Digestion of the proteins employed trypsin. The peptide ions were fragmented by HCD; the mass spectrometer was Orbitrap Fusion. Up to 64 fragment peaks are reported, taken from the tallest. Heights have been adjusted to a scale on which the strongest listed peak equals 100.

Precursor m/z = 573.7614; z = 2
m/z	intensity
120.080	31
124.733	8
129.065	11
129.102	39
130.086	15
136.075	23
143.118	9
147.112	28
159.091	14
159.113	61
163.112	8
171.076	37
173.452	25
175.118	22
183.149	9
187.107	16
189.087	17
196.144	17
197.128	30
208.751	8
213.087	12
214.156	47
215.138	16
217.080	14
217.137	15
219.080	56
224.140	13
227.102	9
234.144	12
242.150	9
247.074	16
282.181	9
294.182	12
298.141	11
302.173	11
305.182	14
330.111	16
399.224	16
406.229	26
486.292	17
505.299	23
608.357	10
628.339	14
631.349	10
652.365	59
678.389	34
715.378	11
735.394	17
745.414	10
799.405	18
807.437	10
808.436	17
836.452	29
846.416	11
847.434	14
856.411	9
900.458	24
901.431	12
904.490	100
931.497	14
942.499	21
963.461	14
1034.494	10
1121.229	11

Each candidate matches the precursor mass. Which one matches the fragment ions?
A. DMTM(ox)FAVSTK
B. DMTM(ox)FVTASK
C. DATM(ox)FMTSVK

B, i.e. DMTM(ox)FVTASK.

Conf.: 0.99
Peak assignments:
  652.365 y6
  219.080 a2
  129.102 y1-H2O
  120.080 F immonium
  836.452 y8-CH4SO
  147.112 y1
  406.229 y4
  900.458 y8
  505.299 y5
  799.405 y7
  330.111 b3-H2O
  247.074 b2
  130.086 y1-NH3
  305.182 y3
  234.144 y2